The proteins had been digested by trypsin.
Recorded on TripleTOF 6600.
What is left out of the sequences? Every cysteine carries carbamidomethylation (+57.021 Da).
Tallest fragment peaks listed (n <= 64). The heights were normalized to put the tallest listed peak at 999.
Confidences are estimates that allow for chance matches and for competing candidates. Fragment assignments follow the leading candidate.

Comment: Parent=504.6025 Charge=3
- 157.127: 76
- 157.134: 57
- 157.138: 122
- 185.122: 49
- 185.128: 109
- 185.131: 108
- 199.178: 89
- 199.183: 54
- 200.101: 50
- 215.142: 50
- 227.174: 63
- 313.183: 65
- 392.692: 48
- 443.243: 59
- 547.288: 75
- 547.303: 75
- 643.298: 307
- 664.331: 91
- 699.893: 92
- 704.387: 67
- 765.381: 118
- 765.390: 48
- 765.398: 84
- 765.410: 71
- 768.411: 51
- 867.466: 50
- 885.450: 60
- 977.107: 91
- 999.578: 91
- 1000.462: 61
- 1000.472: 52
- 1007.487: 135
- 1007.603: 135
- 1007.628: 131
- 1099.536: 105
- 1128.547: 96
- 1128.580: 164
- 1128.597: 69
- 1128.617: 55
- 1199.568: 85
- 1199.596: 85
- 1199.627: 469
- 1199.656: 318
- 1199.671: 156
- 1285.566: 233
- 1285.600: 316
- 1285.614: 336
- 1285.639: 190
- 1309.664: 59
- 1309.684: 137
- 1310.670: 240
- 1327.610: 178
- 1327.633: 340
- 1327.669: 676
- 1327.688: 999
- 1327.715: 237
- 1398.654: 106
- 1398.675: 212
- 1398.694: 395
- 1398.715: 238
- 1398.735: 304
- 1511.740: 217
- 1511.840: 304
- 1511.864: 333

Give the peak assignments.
{"y6": 768.411, "y7 +V": 867.466, "y9 +FN": 1128.580, "y10 +A": 1199.627, "y11 +Q": 1327.669, "y11++": 664.331, "y12 +A": 1398.715, "b2 +LA": 185.128, "b3 +Q": 313.183, "y11-H2O": 1309.664, "y11-NH3": 1310.670, "a2": 157.134}

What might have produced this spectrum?
LAQAFNVDHDIIR, 0.95

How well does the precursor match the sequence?
Error in ppm: -2.3 (calculated m/z 504.6037).

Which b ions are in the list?
b2 and b3.